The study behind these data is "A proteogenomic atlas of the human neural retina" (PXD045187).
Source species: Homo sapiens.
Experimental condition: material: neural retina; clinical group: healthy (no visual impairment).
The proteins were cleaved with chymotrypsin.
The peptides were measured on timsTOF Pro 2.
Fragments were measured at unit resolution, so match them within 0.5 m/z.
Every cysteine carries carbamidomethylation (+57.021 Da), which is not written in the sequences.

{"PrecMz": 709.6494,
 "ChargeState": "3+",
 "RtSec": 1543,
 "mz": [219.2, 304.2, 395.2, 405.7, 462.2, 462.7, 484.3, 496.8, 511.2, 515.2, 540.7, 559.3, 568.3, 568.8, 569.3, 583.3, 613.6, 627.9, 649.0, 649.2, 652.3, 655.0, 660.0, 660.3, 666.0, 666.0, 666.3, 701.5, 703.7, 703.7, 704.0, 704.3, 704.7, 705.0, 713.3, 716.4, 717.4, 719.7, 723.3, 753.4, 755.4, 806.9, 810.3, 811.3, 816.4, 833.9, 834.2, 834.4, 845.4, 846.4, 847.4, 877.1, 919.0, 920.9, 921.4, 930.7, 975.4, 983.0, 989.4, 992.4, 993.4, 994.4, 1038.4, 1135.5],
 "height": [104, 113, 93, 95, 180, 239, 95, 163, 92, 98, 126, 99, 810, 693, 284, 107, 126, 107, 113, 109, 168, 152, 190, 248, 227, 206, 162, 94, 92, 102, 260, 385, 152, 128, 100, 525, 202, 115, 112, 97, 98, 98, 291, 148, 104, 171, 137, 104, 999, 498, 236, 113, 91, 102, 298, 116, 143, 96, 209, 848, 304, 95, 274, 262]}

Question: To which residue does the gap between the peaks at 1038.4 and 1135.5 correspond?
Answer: The spacing comes out at 97.1. That corresponds to proline (P), residue mass 97.1.

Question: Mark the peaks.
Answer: 515.2 is y4; 652.3 is y5 +H; 723.3 is y6 +A; 810.3 is y7 +S; 405.7 is y7++; 462.2 is y8++ +L; 1038.4 is y9 +D; 1135.5 is y10 +P; 568.3 is y10++; 304.2 is b2 +RF; 716.4 is b6; 845.4 is b7 +E; 992.4 is b8 +F; 496.8 is b8++; 806.9 is b14++; 921.4 is b16++ +NN; 989.4 is b17++ +H; 583.3 is b5-H2O; 975.4 is b8-NH3; 704.0 is precursor-H2O+++; 717.4 is b6 isotope; 811.3 is y7 isotope; 846.4 is b7 isotope; 993.4 is b8 isotope

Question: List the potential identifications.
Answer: RFPAEDEFPDLSAHNNHM, probability 99%

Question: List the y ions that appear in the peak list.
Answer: y4, y5, y6, y7, y8, y9 and y10.

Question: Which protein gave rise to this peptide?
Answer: Creatine kinase B-type (CKB, P12277), residues 13 to 30.

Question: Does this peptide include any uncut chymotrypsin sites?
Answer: The chain stayed uncut after L11, which makes 1.

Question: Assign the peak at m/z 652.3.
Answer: The signal at m/z 652.3 is annotated y5: the last 5 residues (HNNHM), charge 1+.